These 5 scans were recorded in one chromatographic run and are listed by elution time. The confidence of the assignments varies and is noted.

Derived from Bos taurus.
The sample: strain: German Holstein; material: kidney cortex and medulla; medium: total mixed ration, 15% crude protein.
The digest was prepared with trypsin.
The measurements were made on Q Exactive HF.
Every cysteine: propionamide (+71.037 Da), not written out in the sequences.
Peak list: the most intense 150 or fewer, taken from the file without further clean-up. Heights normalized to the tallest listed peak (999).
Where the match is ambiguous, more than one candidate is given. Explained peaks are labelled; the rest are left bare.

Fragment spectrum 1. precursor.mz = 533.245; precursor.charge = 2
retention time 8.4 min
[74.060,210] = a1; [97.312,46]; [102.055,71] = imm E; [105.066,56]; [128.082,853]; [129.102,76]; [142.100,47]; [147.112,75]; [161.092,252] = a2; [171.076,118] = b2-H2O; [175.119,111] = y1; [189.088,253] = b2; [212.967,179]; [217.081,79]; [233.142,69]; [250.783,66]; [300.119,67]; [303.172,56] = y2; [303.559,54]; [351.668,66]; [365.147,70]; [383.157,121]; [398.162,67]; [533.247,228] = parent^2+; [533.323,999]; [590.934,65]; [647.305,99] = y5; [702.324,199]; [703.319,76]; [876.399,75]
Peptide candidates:
#1 TSTEQESQR, likely

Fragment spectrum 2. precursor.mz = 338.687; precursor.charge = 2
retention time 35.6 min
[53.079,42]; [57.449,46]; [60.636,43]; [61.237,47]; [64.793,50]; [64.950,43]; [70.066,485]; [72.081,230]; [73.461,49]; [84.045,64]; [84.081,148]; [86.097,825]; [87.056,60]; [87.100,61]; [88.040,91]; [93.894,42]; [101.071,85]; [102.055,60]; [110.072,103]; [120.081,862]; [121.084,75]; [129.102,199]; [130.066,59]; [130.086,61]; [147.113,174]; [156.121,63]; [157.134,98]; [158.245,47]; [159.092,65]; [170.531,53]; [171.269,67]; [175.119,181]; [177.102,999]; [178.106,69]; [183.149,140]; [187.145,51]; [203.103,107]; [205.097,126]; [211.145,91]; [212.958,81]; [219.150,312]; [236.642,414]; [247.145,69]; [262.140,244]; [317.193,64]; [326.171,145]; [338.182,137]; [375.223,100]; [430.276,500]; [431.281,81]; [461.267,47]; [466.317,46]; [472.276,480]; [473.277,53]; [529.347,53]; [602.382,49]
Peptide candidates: none found

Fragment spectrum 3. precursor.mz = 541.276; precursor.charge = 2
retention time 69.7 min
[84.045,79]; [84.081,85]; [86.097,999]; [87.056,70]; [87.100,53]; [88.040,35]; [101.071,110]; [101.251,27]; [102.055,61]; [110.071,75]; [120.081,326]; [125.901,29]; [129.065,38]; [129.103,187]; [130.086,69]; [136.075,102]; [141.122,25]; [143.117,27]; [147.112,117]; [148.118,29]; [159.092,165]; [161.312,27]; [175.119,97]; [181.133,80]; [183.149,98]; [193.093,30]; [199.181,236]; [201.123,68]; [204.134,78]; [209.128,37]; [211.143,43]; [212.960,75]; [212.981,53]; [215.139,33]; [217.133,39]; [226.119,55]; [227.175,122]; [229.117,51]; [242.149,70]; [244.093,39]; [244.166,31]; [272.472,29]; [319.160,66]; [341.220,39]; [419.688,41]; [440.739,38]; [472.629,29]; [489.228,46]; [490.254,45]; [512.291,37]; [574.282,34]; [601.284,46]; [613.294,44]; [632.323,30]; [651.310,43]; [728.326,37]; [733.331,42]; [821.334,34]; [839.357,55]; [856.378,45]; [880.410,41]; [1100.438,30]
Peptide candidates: unidentified

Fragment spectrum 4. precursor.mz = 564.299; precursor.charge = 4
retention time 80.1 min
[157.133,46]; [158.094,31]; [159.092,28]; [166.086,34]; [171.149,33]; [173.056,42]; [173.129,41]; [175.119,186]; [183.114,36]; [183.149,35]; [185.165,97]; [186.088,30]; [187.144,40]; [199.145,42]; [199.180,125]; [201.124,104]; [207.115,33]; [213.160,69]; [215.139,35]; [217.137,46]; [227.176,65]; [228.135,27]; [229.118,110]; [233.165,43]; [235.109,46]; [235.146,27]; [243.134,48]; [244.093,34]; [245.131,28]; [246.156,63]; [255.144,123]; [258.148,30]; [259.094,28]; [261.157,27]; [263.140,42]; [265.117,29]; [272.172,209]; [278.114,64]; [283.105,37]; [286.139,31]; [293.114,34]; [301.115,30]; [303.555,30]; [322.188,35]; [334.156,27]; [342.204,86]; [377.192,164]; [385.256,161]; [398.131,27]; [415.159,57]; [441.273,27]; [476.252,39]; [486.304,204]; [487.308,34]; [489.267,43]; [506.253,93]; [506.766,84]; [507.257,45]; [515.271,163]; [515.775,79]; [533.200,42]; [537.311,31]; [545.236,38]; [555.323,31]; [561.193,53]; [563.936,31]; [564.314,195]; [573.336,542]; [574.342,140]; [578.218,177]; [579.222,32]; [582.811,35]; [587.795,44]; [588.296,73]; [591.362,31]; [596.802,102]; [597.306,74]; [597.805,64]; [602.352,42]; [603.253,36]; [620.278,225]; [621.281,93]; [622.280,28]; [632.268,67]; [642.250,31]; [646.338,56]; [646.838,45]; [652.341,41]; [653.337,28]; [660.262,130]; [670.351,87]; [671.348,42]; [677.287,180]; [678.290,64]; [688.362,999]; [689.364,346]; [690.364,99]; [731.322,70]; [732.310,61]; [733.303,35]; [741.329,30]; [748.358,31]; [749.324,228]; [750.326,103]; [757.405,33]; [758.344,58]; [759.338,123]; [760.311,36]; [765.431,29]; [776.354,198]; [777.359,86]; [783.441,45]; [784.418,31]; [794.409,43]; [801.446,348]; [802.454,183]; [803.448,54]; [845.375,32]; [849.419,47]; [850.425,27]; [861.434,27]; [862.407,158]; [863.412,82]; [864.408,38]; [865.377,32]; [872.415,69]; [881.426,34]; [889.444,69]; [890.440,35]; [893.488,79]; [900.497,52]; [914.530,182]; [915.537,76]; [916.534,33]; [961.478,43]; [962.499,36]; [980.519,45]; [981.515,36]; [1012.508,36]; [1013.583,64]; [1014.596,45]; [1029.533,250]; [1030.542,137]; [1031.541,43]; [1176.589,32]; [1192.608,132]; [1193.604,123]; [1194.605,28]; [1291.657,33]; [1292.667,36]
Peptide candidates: no confident match
A peptide near this m/z would explain some peaks: DGQNYVVLLDSTLPR, 3+, precursor 563.97. Ions: 173.056 [b2]; 175.119 [y1]; 272.172 [y2]; 301.115 [b3]; 385.256 [y3]; 415.159 [b4]; 486.304 [y4]; 573.336 [y5]; 578.218 [b5]; 677.287 [b6]; 688.362 [y6]; 776.354 [b7]; 801.446 [y7]; 889.444 [b8]; 914.530 [y8]

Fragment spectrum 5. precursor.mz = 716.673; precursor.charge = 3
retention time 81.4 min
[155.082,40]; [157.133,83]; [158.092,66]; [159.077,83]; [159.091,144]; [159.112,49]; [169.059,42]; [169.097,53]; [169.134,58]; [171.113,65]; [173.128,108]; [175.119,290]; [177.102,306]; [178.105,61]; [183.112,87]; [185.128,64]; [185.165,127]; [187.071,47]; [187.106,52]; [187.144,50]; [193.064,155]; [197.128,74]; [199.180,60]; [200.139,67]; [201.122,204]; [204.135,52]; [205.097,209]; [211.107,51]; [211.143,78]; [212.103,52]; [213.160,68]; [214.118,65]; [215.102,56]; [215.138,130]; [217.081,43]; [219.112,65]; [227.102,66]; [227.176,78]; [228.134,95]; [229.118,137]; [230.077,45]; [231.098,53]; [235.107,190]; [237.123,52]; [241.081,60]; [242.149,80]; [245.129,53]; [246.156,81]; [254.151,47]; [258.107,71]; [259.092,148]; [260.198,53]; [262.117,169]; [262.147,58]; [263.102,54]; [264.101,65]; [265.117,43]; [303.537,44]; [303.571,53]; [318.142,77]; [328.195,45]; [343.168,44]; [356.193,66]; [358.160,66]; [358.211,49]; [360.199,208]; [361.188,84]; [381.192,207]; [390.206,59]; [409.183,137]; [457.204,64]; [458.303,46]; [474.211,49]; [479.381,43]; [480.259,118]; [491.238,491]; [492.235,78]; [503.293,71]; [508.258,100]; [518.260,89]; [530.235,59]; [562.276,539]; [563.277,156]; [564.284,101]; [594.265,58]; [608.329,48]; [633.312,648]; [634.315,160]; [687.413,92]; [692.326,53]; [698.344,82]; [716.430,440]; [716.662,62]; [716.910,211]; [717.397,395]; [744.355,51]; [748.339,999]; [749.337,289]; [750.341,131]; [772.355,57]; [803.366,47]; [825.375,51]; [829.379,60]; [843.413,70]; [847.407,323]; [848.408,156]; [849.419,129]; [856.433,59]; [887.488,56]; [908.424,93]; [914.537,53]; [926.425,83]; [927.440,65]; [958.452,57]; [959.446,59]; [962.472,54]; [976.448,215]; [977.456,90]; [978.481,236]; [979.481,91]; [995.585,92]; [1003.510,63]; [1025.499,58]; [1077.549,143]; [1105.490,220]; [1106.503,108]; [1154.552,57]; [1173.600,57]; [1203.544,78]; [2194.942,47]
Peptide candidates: no reliable match